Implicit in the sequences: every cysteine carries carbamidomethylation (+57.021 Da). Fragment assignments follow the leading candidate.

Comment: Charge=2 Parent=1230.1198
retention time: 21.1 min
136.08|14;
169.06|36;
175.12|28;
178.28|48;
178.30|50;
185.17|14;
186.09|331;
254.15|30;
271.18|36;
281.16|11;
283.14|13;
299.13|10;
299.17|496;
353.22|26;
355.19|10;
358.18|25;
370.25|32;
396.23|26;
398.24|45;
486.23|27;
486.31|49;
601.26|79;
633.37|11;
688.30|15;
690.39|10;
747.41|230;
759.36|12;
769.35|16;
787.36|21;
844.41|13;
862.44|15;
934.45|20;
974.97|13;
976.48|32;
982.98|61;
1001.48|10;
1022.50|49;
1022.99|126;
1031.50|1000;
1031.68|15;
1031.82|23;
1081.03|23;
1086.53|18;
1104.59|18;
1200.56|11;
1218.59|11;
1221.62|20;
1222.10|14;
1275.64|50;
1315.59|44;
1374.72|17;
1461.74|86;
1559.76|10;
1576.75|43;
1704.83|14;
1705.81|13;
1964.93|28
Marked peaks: y19^2 at 1031.50, b3 at 299.17, b2 at 186.09, y7 at 747.41, y19-NH3^2 at 1022.99, y14 at 1461.74, internal PPYQD at 601.26, y18^2 at 982.98, y12 at 1275.64, y19-H2O^2 at 1022.50, y4 at 486.31, b4 at 398.24, b2-NH3 at 169.06, a3 at 271.18, a4 at 370.25, y9 at 976.48, y18 at 1964.93, y1 at 175.12, internal PPYQ at 486.23, internal PPY at 358.18, y20^2 at 1081.03, y17^2 at 934.45, p-NH3^2 at 1221.62, y10 at 1104.59, y13 at 1374.72, y8 at 862.44, y16 at 1704.83, Y immonium at 136.08, b3-H2O at 281.16, y5 at 633.37, y6 at 690.39, y15-NH3 at 1559.76
Candidate sequences:
1) ANLVPPYQDSVGNKNDGGFPLTR (prob. 99%)
Chemical formula: C108H167N31O35
Calculated monoisotopic mass: 2458.2241 Da
Matched intensity: 85%
Cleavages seen: 17 of 22
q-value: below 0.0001
Source protein: Tudor domain-containing protein 6 (Tdrd6, P61407)
Protein positions: 1239-1261
Precursor neutral mass: 2458.225 Da
Residues whose order the peaks leave open: A1-N2, Q8-D9, G12-N13, P20-T22

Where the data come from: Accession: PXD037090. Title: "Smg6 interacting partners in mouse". Sample source (organism): Mus musculus. The sample: material: chromatoid body from testis; genotype: control (Smg6 floxed, Ngn3-Cre negative); extract: DDX4 immunoprecipitation (chromatoid body isolation). Protease: trypsin. Note that the data were acquired on LTQ Orbitrap Elite with HCD fragmentation.